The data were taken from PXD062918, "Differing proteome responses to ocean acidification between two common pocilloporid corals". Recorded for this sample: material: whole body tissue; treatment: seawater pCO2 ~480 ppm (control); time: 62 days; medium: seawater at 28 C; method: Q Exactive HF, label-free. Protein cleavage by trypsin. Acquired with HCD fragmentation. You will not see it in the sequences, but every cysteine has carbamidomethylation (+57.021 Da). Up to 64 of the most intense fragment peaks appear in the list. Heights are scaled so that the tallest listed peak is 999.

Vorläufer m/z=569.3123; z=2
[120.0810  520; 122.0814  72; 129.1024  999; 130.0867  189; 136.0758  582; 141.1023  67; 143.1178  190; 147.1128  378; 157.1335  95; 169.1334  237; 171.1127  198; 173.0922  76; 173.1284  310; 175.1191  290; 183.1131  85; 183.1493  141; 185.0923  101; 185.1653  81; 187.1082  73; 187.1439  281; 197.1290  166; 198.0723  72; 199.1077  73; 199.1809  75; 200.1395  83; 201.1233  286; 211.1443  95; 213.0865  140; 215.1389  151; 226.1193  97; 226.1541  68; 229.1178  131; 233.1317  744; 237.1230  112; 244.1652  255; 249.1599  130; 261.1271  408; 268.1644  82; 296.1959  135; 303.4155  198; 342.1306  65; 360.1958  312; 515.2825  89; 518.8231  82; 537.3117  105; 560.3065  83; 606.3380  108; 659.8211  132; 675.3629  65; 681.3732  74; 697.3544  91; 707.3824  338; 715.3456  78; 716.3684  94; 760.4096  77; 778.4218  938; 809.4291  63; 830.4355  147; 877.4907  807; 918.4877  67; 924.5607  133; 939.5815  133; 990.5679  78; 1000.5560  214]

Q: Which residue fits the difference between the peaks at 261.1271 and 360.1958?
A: Difference 99.0687, in line with valine (V) (residue mass 99.0684).

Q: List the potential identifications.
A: M(ox)LVATNLFGR
Confidence: 0.90

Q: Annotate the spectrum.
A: 120.0810 imm. F, 175.1191 y_1, 197.1290 b_2-CH4SO, 233.1317 a_2, 261.1271 b_2, 296.1959 b_3-CH4SO, 360.1958 b_3, 537.3117 precursor-CH4SO++, 560.3065 precursor-H2O++, 606.3380 y_5, 707.3824 y_6, 760.4096 y_7-H2O, 778.4218 y_7, 877.4907 y_8, 990.5679 y_9

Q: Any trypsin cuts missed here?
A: None were missed.

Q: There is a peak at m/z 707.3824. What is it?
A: For m/z 707.3824, the assignment is y_6: the last 6 residues (TNLFGR), charge 1+.